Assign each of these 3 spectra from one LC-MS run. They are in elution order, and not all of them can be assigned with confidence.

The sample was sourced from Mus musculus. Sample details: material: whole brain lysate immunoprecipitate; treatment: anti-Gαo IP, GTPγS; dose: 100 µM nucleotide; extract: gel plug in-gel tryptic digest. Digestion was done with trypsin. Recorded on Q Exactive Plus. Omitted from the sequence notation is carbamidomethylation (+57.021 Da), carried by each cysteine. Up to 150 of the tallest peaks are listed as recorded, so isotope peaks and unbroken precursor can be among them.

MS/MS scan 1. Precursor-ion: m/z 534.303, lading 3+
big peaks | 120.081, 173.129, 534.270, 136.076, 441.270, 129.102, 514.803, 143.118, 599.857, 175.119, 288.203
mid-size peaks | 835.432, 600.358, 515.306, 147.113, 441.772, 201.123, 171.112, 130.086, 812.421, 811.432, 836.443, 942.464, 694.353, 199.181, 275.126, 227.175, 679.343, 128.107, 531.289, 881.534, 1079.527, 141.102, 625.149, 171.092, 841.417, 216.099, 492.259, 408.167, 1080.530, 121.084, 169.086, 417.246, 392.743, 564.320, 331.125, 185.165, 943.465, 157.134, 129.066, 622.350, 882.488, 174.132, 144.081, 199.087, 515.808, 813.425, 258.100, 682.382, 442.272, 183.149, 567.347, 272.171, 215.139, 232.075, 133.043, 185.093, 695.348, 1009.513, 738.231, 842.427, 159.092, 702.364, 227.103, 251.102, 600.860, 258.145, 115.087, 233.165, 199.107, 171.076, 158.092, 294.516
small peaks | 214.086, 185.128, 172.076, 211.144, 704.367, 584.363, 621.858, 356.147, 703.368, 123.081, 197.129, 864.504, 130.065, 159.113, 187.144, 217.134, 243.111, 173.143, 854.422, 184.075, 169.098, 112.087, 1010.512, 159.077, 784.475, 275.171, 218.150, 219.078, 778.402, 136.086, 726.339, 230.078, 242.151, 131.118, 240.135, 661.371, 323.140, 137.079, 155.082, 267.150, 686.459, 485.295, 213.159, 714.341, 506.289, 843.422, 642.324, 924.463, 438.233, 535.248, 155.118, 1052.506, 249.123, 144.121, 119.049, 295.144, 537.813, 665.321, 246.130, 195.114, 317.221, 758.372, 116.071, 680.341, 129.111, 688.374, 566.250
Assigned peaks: no ion series assigned
Interpretation: unknown

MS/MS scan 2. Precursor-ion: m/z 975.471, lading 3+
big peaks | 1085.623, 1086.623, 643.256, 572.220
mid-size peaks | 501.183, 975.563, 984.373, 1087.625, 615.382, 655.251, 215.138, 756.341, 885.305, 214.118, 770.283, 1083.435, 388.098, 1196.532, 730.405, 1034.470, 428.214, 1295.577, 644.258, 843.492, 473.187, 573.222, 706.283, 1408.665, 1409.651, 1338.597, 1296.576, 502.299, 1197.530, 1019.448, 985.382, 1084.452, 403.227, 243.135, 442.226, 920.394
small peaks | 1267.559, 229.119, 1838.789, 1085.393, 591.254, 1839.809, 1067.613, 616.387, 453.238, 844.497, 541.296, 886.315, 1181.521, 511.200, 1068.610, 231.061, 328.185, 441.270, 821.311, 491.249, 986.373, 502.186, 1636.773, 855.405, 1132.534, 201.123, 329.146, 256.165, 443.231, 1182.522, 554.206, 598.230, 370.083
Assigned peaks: no ion series assigned
Interpretation: unidentified

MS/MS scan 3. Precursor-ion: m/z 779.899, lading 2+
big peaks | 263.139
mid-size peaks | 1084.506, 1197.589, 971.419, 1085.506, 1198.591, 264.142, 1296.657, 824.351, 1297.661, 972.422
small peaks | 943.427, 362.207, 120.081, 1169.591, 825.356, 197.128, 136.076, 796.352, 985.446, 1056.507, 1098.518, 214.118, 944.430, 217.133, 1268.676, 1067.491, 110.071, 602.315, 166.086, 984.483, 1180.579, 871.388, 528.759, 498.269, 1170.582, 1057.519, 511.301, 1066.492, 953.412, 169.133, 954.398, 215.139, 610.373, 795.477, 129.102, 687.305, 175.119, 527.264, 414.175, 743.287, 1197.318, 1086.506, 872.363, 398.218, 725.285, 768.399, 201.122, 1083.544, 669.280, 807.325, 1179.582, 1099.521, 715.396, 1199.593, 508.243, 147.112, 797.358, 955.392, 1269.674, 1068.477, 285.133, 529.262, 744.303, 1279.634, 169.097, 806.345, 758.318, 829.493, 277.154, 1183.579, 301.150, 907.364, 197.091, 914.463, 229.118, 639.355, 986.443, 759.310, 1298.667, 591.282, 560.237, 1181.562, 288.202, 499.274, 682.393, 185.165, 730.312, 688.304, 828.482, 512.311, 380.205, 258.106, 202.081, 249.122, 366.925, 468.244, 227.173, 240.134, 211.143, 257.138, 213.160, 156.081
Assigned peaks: no ion series assigned
Interpretation: no confident match